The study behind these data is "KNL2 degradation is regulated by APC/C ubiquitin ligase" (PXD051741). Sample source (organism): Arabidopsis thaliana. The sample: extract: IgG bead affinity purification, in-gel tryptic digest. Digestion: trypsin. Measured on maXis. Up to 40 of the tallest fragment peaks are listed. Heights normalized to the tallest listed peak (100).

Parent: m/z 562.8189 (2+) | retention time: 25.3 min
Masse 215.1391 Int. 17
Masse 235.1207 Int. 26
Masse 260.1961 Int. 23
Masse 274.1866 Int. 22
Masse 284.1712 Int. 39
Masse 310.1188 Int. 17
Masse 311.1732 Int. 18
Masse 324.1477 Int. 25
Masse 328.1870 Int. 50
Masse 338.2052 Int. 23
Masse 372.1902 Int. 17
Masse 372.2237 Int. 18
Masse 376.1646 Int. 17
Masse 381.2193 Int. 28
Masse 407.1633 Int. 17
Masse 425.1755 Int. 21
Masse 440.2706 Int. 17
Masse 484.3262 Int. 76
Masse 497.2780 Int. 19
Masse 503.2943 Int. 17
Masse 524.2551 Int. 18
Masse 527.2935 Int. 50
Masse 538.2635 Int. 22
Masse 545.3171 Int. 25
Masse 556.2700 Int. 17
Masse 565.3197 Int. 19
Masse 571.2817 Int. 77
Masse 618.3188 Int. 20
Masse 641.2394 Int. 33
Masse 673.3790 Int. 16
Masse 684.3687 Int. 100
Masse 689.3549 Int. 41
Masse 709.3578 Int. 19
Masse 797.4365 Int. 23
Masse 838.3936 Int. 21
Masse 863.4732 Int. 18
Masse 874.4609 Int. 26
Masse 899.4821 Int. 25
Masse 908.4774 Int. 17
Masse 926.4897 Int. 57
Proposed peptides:
  VVEILASEHK (prob. 0.99)
Modifications: none; Elemental formula: C50H85N13O16; Share of listed intensity explained: 33%; Bond coverage: 5 of 9; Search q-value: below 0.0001; Neutral mass: 1123.623 Da; Order not fixed by the main ion series: A6-E8, H9-K10
Marked peaks:
y2: 284.1712
b3: 328.1870
int(ASEH): 425.1755
y5: 571.2817
y6: 684.3687
y7: 797.4365
y8-H2O: 908.4774
y8: 926.4897